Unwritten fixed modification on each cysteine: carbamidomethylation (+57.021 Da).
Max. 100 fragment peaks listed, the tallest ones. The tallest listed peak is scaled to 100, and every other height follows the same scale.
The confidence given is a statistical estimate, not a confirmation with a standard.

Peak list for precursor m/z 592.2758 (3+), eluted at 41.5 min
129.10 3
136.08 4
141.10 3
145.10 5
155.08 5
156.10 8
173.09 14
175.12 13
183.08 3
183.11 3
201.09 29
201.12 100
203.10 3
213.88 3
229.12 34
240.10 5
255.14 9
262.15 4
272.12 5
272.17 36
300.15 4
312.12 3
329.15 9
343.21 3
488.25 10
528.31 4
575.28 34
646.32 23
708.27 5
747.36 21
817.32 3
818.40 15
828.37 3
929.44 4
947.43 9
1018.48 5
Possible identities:
1) DIAEAEQAEATASSEPR (near certain)
PTMs: none | Chemical formula: C71H115N21O32 | Cleavages seen: 11 of 16 | Observed mass: 1773.806 Da | Order not fixed by the main ion series: D1-I2, E4-Q7, S14-E15
Marked peaks:
201.12 a2
272.17 y2
229.12 b2
575.28 y5
646.32 y6
747.36 y7
818.40 y8
173.09 internal AT
175.12 y1
488.25 y4
255.14 y2-17
329.15 internal AEQ
947.43 y9
1018.48 y10
145.10 internal AT-28
155.08 internal AT-18
272.12 internal AEA
300.15 b3
929.44 y9-18
828.37 b8

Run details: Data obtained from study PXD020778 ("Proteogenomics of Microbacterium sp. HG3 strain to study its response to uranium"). Organism of origin: Microbacterium sp. The sample: strain: HG3. The peptides result from digestion with trypsin. Instrument of acquisition: Q Exactive HF.